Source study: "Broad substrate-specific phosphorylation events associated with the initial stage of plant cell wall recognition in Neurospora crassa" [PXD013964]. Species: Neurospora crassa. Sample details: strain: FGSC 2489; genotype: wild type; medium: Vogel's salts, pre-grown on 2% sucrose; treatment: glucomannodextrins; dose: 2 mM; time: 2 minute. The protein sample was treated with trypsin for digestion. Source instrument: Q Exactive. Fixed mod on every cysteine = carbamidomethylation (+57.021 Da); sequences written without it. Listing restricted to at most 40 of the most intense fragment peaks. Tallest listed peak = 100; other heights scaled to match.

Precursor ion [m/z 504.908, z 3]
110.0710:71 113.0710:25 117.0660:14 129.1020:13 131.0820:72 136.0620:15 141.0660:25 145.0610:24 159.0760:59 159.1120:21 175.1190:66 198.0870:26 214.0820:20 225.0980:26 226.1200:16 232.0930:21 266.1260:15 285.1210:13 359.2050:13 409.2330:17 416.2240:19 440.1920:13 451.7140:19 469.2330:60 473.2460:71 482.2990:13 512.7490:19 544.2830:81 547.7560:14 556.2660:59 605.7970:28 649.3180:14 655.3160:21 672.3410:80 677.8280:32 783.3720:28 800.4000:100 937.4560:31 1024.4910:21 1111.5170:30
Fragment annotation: 175.12 = y1; 359.21 = y3; 416.22 = y4; 473.25 = y5; 544.28 = y6; 672.34 = y7; 800.40 = y8; 937.46 = y9; 469.23 = y9++; 1024.49 = y10; 512.75 = y10++; 1111.52 = y11; 556.27 = y11++; 605.80 = y12++; 649.32 = y13++; 677.83 = y14++; 159.08 = b2; 655.32 = y7-NH3; 783.37 = y8-NH3; 547.76 = y11-NH3++; 141.07 = b2-H2O; 198.09 = b3-H2O; 285.12 = b4-H2O; 131.08 = a2; 117.07 = int(SG-CO); 145.06 = int(SG); 214.08 = int(SGS-H2O); 225.10 = int(SH); 232.09 = int(SGS); 266.13 = int(HQ); 110.07 = Imm-H
Likeliest peptide: ASGSVSSHQQAGGPSR 0.99
Formula: C59H97N23O24 | Cleavages seen: 13 of 15 | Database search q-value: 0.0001